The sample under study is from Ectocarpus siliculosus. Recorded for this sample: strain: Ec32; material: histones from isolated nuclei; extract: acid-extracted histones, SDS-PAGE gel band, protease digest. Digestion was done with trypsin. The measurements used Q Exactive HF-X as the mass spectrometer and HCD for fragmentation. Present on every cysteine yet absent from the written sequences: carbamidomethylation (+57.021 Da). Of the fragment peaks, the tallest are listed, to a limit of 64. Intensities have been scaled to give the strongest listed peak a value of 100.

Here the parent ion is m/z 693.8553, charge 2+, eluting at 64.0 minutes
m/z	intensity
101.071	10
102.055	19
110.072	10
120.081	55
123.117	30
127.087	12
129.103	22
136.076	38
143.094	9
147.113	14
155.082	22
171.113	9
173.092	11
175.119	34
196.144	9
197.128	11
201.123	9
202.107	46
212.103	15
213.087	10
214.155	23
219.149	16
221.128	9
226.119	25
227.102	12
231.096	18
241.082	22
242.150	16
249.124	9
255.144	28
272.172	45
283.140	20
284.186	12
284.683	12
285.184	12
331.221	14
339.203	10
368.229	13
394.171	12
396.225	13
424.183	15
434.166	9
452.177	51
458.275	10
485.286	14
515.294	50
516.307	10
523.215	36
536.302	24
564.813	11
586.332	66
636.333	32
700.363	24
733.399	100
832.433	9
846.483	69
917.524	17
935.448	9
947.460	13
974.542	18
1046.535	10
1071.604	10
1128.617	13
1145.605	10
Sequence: EEGPGALFAGSVPR
Certainty: 99%
Modified residues: none | Molecular formula: C61H95N17O20 | Intensity explained: 60% | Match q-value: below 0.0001 | Neutral mass: 1385.696 Da
Marked peaks:
* 175.119 = y1+
* 272.172 = y2+
* 458.275 = y4+
* 515.294 = y5+
* 586.332 = y6+
* 733.399 = y7+
* 846.483 = y8+
* 917.524 = y9+
* 974.542 = y10+
* 1071.604 = y11+
* 536.302 = y11++
* 1128.617 = y12+
* 564.813 = y12++
* 255.144 = y2-NH3+
* 241.082 = b2-H2O+
* 452.177 = b5-H2O+
* 523.215 = b6-H2O+
* 102.055 = a1+
* 231.096 = a2+
* 127.087 = internal GP-CO
* 155.082 = internal GP
* 197.128 = internal VP
* 212.103 = internal GPG
* 226.119 = internal PGA
* 242.150 = internal GAL
* 283.140 = internal GPGA
* 339.203 = internal PGAL
* 120.081 = imm F